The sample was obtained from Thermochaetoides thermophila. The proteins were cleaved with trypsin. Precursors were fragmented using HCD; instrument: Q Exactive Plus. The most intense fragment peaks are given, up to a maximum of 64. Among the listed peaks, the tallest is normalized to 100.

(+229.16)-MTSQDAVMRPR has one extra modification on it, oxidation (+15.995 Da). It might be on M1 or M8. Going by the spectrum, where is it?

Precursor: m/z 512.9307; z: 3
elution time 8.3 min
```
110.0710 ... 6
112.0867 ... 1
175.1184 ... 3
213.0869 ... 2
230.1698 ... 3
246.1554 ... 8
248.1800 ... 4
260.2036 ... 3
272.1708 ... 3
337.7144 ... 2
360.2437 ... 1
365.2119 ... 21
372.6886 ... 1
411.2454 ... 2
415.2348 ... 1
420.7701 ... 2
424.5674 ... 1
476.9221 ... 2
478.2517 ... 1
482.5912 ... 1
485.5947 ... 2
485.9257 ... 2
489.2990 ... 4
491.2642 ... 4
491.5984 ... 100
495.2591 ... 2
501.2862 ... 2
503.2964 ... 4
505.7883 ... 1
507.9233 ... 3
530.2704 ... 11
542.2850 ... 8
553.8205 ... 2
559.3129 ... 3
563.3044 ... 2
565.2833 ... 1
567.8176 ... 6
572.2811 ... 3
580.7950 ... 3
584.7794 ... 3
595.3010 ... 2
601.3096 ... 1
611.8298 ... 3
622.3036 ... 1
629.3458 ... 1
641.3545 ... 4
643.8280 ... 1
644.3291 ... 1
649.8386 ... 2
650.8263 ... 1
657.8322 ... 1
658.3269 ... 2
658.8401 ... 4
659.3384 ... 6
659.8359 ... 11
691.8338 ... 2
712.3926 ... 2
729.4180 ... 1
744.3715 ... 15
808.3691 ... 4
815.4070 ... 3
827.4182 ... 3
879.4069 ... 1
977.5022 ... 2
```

Modified at M1: (+229.16)-M(+15.99)TSQDAVMRPR. y(6) 2+ at 365.2119, y(9) 2+ at 530.2704 and b(5) at 808.3691 can be matched with the modification on M1, but not with it on M8.

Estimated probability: 99%
Labelled peaks:
mz,ion
112.09,imm(R-NH3)
175.12,y(1)
230.17,tag ion
272.17,y(2)
365.21,y(6) 2+
411.25,y(3)-NH3
478.25,b(2)
491.60,precursor-CH4SO 3+
501.29,b(3)-CH4SO
530.27,y(9) 2+
542.29,y(4)-NH3
559.31,y(4)
565.28,b(3)
572.28,y(10)-NH3 2+
580.80,y(10) 2+
629.35,b(4)-CH4SO
641.35,y(5)-NH3
712.39,y(6)-NH3
729.42,y(6)
744.37,b(5)-CH4SO
808.37,b(5)
815.41,b(6)-CH4SO
827.42,y(7)-NH3
879.41,b(6)